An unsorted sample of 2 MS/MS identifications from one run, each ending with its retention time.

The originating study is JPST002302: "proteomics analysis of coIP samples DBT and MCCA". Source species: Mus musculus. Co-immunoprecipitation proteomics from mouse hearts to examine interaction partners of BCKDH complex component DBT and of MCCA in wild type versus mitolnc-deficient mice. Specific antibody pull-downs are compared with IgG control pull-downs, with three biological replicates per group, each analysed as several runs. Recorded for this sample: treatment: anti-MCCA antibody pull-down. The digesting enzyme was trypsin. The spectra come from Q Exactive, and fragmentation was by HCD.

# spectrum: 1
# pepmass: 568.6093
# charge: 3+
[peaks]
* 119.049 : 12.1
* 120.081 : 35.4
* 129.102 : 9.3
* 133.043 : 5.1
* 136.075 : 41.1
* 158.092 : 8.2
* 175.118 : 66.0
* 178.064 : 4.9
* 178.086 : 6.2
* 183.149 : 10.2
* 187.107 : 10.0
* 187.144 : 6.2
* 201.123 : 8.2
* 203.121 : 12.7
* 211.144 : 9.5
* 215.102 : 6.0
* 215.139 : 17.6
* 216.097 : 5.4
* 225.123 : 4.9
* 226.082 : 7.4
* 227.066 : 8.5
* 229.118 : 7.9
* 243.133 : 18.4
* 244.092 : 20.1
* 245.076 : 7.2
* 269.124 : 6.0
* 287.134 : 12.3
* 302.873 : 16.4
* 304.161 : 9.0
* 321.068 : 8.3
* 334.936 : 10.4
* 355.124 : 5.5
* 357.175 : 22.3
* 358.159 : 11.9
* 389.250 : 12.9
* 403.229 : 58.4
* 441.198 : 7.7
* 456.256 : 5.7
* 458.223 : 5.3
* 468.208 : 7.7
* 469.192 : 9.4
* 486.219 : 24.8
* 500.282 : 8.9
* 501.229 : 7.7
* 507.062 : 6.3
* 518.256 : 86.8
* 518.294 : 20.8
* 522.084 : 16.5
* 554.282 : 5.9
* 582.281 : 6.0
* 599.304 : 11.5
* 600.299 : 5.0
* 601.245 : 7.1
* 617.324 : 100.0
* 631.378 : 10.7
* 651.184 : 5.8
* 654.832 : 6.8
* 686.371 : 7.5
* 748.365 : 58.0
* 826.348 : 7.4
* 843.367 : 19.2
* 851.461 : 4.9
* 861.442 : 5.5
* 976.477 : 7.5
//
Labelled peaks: 175.118 (y1); 304.161 (y2); 403.229 (y3); 518.256 (y4); 617.324 (y5); 748.365 (y6); 861.442 (y7); 976.477 (y8); 243.133 (b2); 357.175 (b3); 486.219 (b4); 599.304 (b5); 843.367 (b7); 158.092 (y1-NH3); 287.134 (y2-NH3); 501.229 (y4-NH3); 600.299 (y5-NH3); 225.123 (b2-H2O); 468.208 (b4-H2O); 469.192 (b4-NH3); 582.281 (b5-NH3); 826.348 (b7-NH3); 215.139 (a2); 458.223 (a4); 187.107 (int. VD-CO); 201.123 (int. DL-CO); 215.102 (int. VD); 216.097 (int. Q(deam)N-CO); 227.066 (int. ED-H2O); 229.118 (int. DL); 244.092 (int. Q(deam)N); 245.076 (int. ED); 358.159 (int. IED)
Shortlist:
1) LQ(deam)NEIEDLMVDVER (confidence 95%)
Eluted at 34.6 min

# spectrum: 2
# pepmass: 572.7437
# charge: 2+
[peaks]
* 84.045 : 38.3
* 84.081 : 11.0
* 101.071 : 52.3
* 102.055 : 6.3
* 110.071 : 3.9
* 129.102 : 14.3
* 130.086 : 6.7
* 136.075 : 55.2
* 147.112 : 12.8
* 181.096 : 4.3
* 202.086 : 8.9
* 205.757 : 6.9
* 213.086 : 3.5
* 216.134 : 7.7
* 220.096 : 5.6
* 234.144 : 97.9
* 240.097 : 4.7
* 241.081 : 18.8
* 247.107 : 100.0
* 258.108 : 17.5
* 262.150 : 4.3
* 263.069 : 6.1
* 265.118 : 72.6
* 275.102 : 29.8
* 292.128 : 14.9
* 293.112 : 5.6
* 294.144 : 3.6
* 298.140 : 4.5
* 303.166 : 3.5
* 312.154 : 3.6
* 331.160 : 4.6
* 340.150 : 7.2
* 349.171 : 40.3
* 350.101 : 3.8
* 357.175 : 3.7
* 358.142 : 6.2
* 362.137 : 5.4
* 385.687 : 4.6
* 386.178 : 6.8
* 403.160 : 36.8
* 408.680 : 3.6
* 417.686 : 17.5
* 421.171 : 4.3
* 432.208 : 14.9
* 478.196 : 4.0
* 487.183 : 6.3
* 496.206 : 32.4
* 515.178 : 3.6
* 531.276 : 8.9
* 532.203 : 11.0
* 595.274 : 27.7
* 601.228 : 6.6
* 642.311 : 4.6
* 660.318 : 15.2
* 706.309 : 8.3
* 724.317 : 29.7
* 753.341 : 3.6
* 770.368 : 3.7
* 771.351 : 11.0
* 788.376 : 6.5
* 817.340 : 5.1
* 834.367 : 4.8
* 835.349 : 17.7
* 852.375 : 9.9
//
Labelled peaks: 147.112 (y1); 234.144 (y2); 349.171 (y3); 496.206 (y4); 595.274 (y5); 298.140 (y5++); 724.317 (y6); 852.375 (y7); 293.112 (b2); 421.171 (b3); 129.102 (y1-H2O); 130.086 (y1-NH3); 216.134 (y2-H2O); 331.160 (y3-H2O); 432.208 (y4-CH4SO); 478.196 (y4-H2O); 531.276 (y5-CH4SO); 660.318 (y6-CH4SO); 706.309 (y6-H2O); 788.376 (y7-CH4SO); 834.367 (y7-H2O); 835.349 (y7-NH3); 417.686 (y7-H2O++); 275.102 (b2-H2O); 403.160 (b3-H2O); 532.203 (b4-H2O); 102.055 (a1); 265.118 (a2); 240.097 (int. QE-H2O); 258.108 (int. QE); 263.069 (int. M(ox)N(deam)); 292.128 (int. YQ); 350.101 (int. M(ox)N(deam)S); 357.175 (int. QEV); 362.137 (int. VM(ox)N(deam)); 84.045 (imm. E-H2O); 84.081 (imm. K-NH3); 101.071 (imm. Q); 136.075 (imm. Y)
Shortlist:
1) EYQEVM(ox)N(deam)SK (confidence 99%)
Eluted at 6.5 min